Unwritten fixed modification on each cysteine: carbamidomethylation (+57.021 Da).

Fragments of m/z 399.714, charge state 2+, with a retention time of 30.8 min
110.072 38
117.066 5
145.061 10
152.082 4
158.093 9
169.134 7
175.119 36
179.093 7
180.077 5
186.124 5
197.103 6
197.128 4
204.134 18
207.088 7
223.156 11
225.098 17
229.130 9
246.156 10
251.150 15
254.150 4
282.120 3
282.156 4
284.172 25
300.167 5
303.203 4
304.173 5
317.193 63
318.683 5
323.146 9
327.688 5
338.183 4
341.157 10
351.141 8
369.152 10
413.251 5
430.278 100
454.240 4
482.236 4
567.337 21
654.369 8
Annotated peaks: 430.28 y4+, 317.19 y3+, 110.07 H immonium, 175.12 y1+, 284.17 y5++, 567.34 y5+, 225.10 int(SH), 251.15 int(HL), 223.16 int(HL-CO), 145.06 b2+, 246.16 y2+, 341.16 a4+, 369.15 b4+, 158.09 y1-NH3+, 229.13 y2-NH3+, 351.14 b4-H2O+, 654.37 y6+, 207.09 int(SH-H2O), 197.10 int(SH-CO), 300.17 y3-NH3+, 117.07 a2+, 413.25 y4-NH3+, 318.68 y6-H2O++, 327.69 y6++, 338.18 int(SHL), 454.24 a5+, 482.24 b5+, 282.12 int(GSH)
Sequence: SGSHLAAR (confidence 0.99)
Mods: none | Formula: C32H55N13O11 | Source protein: Catalase (CAT, P04040) | Position in protein: 515-522 | Neutral mass: 797.413 Da | Stretches of unproven order: S1-G2

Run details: The sample was taken from Homo sapiens. Peptide fragmentation: HCD.